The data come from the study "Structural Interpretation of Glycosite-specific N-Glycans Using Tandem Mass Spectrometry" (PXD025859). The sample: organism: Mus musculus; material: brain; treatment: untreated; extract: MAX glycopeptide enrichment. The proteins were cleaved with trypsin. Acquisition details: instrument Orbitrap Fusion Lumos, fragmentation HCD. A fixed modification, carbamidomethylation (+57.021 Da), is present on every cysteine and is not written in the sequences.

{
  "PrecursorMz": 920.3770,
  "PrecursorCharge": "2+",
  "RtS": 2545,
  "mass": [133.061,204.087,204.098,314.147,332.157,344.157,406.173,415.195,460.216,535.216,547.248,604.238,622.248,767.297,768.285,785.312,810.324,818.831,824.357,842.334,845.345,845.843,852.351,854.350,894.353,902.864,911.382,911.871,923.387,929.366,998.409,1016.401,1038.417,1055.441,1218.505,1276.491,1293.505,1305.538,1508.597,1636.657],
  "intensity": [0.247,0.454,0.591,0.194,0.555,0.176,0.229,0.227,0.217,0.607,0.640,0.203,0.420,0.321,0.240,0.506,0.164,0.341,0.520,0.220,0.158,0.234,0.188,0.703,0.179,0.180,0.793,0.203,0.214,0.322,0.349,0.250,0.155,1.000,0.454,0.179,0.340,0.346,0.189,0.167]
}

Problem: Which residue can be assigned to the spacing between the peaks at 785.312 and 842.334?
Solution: Measured gap 57.022 versus residue mass 57.021: a match to glycine (G).

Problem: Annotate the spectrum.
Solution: 133.061: y1, 204.098: y2, 314.147: y3-18, 332.157: y3, 344.157: internal-SQQ, 406.173: b3, 415.195: internal-SQQA, 460.216: y4, 535.216: b4, 547.248: y5, 604.238: b5-18, 622.248: b5, 767.297: b6-18, 768.285: b6-17, 785.312: b6, 824.357: y8, 842.334: b7, 894.353: y9-17, 911.382: y9, 911.871: precursor-17^2, 929.366: b8, 1016.401: b9, 1038.417: y11-17, 1055.441: y11, 1218.505: y12, 1293.505: b12, 1305.538: y13, 1508.597: b14, 1636.657: b15

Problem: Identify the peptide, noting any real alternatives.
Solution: YNQESYGSSGGYSQQAN
Reliability: near certain
Next best: n/a

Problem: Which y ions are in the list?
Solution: y1, y2, y3, y4, y5, y8, y9, y11, y12 and y13.

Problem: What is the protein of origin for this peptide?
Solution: Synaptoporin (Synpr, Q8BGN8, Mus musculus), residues 227 to 243.

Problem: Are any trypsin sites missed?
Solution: The peptide contains none.

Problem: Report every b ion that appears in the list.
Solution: b3, b4, b5, b6, b7, b8, b9, b12, b14 and b15.